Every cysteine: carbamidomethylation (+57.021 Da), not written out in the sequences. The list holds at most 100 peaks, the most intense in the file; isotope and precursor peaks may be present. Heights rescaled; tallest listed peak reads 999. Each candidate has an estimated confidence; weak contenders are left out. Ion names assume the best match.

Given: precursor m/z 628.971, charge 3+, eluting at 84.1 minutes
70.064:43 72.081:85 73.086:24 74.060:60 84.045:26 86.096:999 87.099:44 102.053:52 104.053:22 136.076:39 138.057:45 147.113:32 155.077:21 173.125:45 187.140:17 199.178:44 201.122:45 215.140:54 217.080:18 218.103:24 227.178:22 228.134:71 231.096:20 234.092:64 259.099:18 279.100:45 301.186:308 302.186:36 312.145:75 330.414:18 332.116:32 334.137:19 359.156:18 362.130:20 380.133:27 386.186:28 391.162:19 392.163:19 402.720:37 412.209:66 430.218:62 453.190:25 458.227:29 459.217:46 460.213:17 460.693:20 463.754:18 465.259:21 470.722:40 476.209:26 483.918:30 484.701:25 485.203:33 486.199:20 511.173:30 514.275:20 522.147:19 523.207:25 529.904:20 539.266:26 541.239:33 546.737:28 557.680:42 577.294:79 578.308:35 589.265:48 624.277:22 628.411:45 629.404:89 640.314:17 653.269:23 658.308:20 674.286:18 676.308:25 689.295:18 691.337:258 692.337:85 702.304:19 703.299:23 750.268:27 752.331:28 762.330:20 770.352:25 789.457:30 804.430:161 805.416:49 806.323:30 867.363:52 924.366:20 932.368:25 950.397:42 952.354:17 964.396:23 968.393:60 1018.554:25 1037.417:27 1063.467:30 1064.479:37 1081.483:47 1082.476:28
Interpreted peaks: 147.113 y1; 74.060 y1^2; 301.186 y3; 577.294 y5; 691.337 y6; 804.430 y7; 402.720 y7^2; 1018.554 y9; 201.122 b2; 458.227 b4; 589.265 b5; 752.331 b6; 867.363 b7; 968.393 b8; 1081.483 b9; 640.314 y11-17^2; 950.397 b8-18; 1063.467 b9-18; 1064.479 b9-17; 215.140 TL internal; 217.080 DT internal; 228.134 IN internal; 231.096 TE internal; 279.100 YD internal; 359.156 TEQ internal; 391.162 NFE internal; 70.064 P immonium; 72.081 V immonium; 84.045 E-18 immonium; 86.096 L/I immonium; 104.053 M immonium; 136.076 Y immonium; 87.099 L/I immonium+i; 302.186 y3+i; 692.337 y6+i
Best hit: VTEQMYDTLINFEPGK
Confidence: 0.99
Runners-up: nothing close
Bonds covered: 11 of 15
From protein: ABC transporter substrate-binding protein (oppA, I3R270)
Residues: 88-103
Precursor neutral mass: 1883.891 Da

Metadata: The sample derives from Haloferax mediterranei ATCC 33500. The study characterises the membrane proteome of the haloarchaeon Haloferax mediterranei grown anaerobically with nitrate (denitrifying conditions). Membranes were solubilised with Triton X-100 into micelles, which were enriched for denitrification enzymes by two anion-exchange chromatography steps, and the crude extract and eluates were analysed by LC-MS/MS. Sample conditions: strain: R-4 (ATCC 33500); material: membrane fraction (detergent micelles); genotype: wild type; treatment: anaerobic with 50 mM nitrate (denitrifying); time: 6 days anaerobic incubation; medium: 20% salt water with 0.5% yeast extract; extract: Triton X-100 solubilised membrane proteins; method: reversed-phase peptide LC, positive ESI QTOF, Auto MS/MS. Digestion enzyme: trypsin. Fragmentation used: CID.